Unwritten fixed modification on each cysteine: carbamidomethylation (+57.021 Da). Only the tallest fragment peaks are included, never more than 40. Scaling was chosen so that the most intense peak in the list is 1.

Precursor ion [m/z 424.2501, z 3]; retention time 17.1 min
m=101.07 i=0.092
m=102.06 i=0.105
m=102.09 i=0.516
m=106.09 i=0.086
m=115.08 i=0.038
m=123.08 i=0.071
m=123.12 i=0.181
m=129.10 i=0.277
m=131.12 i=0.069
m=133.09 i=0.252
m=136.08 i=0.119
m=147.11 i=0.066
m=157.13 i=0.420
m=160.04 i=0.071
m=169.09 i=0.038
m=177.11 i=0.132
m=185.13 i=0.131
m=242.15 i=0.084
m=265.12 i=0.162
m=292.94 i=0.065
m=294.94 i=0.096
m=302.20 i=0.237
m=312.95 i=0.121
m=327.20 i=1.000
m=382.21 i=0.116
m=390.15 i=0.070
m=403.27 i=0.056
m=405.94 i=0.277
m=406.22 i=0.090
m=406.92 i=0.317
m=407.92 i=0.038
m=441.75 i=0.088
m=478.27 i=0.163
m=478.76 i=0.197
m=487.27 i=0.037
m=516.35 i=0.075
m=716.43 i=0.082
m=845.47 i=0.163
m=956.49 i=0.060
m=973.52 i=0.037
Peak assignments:
a2 157.13
y1-H2O 129.10
y8-NH3^2+ 478.76
y7 845.47
y8-H2O^2+ 478.27
b2 185.13
immonium E 102.06
immonium Q 101.07
y6 716.43
y4 516.35
y1 147.11
y8-NH3 956.49
y3 403.27
y8^2+ 487.27
y8 973.52
Best candidate: LAIQEAELKQK (0.99)
Modified residues: none; Chemical formula: C56H99N15O18; Explained intensity: 31%; Backbone bonds with an ion: 7 of 10; Source protein: Dynein axonemal heavy chain 17 (DNAH17, Q9UFH2); Location: 3066-3076; Protein's organism: Homo sapiens; Neutral mass: 1269.728 Da

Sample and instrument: Organism: Homo sapiens. The proteins were cleaved with trypsin. MS2 fragmentation method: HCD.